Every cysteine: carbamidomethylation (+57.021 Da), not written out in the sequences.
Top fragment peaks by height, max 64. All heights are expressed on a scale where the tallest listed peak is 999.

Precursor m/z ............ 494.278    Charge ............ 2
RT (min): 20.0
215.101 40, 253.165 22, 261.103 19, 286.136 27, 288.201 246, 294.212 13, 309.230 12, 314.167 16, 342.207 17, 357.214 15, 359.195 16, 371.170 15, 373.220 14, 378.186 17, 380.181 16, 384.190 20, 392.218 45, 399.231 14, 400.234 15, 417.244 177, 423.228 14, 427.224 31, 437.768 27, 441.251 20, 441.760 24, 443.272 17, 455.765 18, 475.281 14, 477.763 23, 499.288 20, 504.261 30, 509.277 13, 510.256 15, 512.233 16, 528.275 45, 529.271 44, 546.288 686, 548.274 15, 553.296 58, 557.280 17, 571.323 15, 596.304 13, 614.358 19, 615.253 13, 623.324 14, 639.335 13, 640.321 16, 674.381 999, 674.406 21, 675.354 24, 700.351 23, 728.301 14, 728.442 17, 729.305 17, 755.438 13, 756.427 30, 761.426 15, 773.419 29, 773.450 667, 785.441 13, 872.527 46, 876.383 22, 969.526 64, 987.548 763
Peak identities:
215.10 → b2
288.20 → y2
314.17 → b3
357.21 → int(VKE)
399.23 → y3-H2O
417.24 → y3
528.28 → y4-H2O
546.29 → y4
553.30 → b5-H2O
674.38 → y5
700.35 → b6
755.44 → y6-H2O
756.43 → y6-NH3
773.45 → y6
872.53 → y7
987.55 → p
Best candidate: DVVKEELR - high, 99%
Modifications: none; Chemical formula: C42H74N12O15; Calculated monoisotopic mass: 986.5397 Da; Intensity explained: 80%; Backbone bonds with an ion: 6 of 7; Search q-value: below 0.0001; From protein: Peptidase, M16 family (CCNA_03699, A0A0H3CC94); Observed mass: 986.541 Da

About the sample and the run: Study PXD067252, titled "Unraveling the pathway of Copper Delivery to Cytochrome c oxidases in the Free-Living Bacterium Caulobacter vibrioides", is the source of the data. Source species: Caulobacter vibrioides NA1000. Experimental condition: strain: NA1000; material: whole cells. Peptides were produced with trypsin as the protease. For these measurements the instrument was timsTOF Pro.